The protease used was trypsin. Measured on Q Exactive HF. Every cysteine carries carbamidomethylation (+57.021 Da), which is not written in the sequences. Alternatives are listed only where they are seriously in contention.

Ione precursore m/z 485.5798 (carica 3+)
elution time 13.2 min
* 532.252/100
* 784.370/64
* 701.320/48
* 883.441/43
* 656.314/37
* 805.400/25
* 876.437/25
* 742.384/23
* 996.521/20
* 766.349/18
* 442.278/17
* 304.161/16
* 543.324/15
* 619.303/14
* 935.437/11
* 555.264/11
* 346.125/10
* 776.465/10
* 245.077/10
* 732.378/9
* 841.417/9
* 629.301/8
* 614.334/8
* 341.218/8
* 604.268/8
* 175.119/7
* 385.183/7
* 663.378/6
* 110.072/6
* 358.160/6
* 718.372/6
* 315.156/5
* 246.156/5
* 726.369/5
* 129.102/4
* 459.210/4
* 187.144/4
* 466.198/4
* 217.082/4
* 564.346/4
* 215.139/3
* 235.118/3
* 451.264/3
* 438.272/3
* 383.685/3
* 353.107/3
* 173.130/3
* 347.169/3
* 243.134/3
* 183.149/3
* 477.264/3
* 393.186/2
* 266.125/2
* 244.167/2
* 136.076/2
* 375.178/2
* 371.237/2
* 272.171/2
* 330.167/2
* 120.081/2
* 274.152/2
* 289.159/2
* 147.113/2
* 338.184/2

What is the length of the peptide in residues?
Number of residues: 13.

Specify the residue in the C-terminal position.
Arginine, written R.

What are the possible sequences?
LTDELVQTAHGDR - 99%

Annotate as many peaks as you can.
175.119 y1
347.169 y3
555.264 y5
656.314 y6
784.370 y7
883.441 y8
996.521 y9
215.139 b2
330.167 b3
459.210 b4
383.685 y7-H2O^2+
187.144 a2
266.125 int. AHG
341.218 int. LVQ
346.125 int. TDE
358.160 int. DEL
110.072 imm(H)

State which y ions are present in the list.
y1, y3, y5, y6, y7, y8 and y9.

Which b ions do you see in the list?
b2, b3 and b4.

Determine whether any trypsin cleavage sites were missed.
No missed cleavages.

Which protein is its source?
Cilia- and flagella-associated protein 52 (PPAR00522_LOCUS21087, A0A7S0VJE7, Polytomella parva), residues 330 to 342.